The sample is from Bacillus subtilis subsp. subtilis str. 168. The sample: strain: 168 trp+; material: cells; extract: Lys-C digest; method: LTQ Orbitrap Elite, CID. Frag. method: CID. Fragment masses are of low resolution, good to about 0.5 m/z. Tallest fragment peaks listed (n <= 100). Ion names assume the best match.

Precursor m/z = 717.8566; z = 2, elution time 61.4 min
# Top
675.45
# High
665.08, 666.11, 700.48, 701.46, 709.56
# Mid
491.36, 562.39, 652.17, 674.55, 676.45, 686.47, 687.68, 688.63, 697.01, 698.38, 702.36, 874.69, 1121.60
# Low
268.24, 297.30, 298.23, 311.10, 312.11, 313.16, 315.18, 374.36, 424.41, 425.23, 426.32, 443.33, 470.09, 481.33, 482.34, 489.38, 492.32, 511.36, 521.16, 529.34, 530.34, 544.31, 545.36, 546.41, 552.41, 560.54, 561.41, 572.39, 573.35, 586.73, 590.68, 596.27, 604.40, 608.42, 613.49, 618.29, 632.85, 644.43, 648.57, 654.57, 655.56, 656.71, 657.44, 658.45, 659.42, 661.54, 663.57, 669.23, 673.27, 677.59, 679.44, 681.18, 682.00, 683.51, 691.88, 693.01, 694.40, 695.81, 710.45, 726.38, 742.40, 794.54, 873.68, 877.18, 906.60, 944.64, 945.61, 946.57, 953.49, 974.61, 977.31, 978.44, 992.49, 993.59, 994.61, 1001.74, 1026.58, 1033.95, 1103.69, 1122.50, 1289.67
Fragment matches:
* 491.36 = y5+
* 562.39 = y6+ +A
* 675.45 = y7+ +I
* 992.49 = y10+ +STE
* 443.33 = b4+
* 873.68 = b8+
* 944.64 = b9+ +A
* 544.31 = y6-H2O+
* 657.44 = y7-H2O+
* 974.61 = y10-H2O+
* 1103.69 = y11-NH3+
* 426.32 = b4-NH3+
* 613.49 = b6-H2O+
* 742.40 = b7-H2O+
* 492.32 = y5+ isotope
* 676.45 = y7+ isotope
* 945.61 = b9+ isotope
* 993.59 = y10+ isotope
Sequence: [+43.0058]-ASIQSTEIAGTGEK - fair, 80%